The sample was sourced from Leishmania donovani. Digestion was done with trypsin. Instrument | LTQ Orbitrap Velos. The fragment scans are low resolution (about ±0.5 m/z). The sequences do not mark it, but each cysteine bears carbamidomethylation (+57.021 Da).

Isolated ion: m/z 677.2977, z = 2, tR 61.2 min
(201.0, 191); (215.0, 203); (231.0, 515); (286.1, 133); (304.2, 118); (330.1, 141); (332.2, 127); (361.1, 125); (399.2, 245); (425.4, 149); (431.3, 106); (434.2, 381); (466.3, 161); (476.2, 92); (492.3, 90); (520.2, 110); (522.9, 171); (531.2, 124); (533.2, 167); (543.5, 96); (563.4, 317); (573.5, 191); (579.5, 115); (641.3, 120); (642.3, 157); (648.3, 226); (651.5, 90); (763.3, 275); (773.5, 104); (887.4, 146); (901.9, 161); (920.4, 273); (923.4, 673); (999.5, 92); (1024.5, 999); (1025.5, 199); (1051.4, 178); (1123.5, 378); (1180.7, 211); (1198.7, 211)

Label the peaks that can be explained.
434.2 = y3; 533.2 = y4; 648.3 = y5; 763.3 = y6; 923.4 = y7; 1024.5 = y8; 1123.5 = y9; 231.0 = b2; 330.1 = b3; 431.3 = b4; 920.4 = b8; 1051.4 = b9; 286.1 = y2-NH3; 1025.5 = y8 isotope

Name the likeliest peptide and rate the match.
#1 TEVTCDDVMQR, probability 99%

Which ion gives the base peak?
The peak at m/z 1024.5 is y8: the last 8 residues (TCDDVMQR), charge 1+.

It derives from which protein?
3-ketoacyl-CoA_thiolase-like_protein_putative/Gen eDB:LmjF.31.1630 (CGC20_3305, A0A504XCM6), residues 233 to 243; number of other genes with the same peptide: 5.

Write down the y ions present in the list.
y3, y4, y5, y6, y7, y8 and y9.

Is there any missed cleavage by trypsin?
None present.